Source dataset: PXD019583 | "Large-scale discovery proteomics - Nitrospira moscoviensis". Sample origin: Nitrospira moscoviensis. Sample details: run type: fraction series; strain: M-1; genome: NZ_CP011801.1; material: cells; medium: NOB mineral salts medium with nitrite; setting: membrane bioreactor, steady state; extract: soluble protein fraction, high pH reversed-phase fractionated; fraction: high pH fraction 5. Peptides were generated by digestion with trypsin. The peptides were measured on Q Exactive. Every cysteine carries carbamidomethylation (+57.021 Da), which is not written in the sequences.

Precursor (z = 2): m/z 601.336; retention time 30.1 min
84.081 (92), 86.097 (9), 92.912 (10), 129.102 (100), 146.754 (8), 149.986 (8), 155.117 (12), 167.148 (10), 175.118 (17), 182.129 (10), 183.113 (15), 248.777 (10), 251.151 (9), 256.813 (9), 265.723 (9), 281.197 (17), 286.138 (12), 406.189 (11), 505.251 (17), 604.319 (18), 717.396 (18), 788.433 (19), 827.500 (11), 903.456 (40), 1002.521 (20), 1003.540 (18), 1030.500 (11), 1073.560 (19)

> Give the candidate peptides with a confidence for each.
1. KAVDALVVACR, probability 0.99

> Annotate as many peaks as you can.
m/z 175.118: y1
m/z 406.189: y3
m/z 505.251: y4
m/z 604.319: y5
m/z 717.396: y6
m/z 788.433: y7
m/z 903.456: y8
m/z 1002.521: y9
m/z 1073.560: y10
m/z 182.129: b2-H2O
m/z 183.113: b2-NH3
m/z 281.197: b3-H2O
m/z 286.138: AVD internal
m/z 86.097: Imm-L/I

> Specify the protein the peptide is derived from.
HEAT repeat domain-containing protein (NITMOv2_4500, A0A0K2GJ22), residues 126 to 136.

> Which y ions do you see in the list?
y1, y3, y4, y5, y6, y7, y8, y9 and y10.

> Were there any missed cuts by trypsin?
1, C-terminal to K1.